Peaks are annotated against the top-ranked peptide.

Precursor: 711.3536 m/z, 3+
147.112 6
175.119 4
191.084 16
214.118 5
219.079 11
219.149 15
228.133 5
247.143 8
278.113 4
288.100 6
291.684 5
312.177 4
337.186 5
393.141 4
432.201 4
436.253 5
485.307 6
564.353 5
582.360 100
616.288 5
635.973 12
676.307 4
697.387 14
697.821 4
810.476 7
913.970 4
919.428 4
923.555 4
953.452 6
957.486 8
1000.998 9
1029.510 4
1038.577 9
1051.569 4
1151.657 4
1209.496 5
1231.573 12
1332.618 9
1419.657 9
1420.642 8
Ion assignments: 147.112 [y(1)], 191.084 [a(2)], 219.079 [b(2)], 278.113 [a(3)], 288.100 [b(3)-18], 291.684 [y(6)^2+], 337.186 [int(PPAA)], 393.141 [b(4)], 436.253 [int(PPAAV)], 485.307 [y(5)], 582.360 [y(6)], 697.387 [y(7)], 810.476 [y(8)], 913.970 [y(17)^2+], 923.555 [y(9)], 957.486 [y(18)^2+], 1000.998 [y(19)^2+], 1038.577 [y(10)], 1151.657 [y(11)], 1209.496 [b(11)]
Putative IDs:
- MSSSEEDSKIDLLDPPAAVK	high, 99%
Modifications: none; Molecular formula: C90H150N22O35S; Monoisotopic mass: 2131.0355 Da; Mass error: +1.6 ppm; Matched intensity: 64%; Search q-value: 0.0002; Neutral mass: 2131.039 Da; Residues whose order the peaks leave open: E5-K9, P16-V19

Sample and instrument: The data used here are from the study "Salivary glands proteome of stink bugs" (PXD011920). Recorded for this sample: material: salivary glands (mature females); extract: soluble protein, trypsin digest. The digest was prepared with trypsin. Spectrometer: Q Exactive Plus.